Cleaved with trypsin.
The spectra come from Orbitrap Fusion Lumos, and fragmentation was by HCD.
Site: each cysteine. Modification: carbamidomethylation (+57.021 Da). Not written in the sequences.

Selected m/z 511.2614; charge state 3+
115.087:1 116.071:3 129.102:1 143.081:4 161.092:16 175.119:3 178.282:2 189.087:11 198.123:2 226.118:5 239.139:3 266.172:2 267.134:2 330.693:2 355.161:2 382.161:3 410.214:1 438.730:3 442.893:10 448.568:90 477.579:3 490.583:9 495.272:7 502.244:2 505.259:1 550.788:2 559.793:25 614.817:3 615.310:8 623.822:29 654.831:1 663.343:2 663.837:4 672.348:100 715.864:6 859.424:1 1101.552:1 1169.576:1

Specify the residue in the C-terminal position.
Arginine, R.

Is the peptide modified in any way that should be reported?
No, there is none to report.

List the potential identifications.
TSPQELSEELSRR (near certain, 99%)

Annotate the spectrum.
y1 +R = 175.12; y4^2 +LSR = 266.17; y5^2 +E = 330.69; y7^2 +SE = 438.73; y8^2 +L = 495.27; y9^2 +E = 559.79; y10^2 +Q = 623.82; y11^2 +P = 672.35; y11^3 = 448.57; y12^2 +S = 715.86; y12^3 = 477.58; b2 +TS = 189.09; y7-17 = 859.42; y9-17 = 1101.55; y9-18^2 = 550.79; y10-18^2 = 614.82; y10-17^2 = 615.31; y11-18^2 = 663.34; y11-17^2 = 663.84; a2 = 161.09; p-18^3 = 505.26; int(PQ-28) = 198.12; int(PQ) = 226.12; int(PQE) = 355.16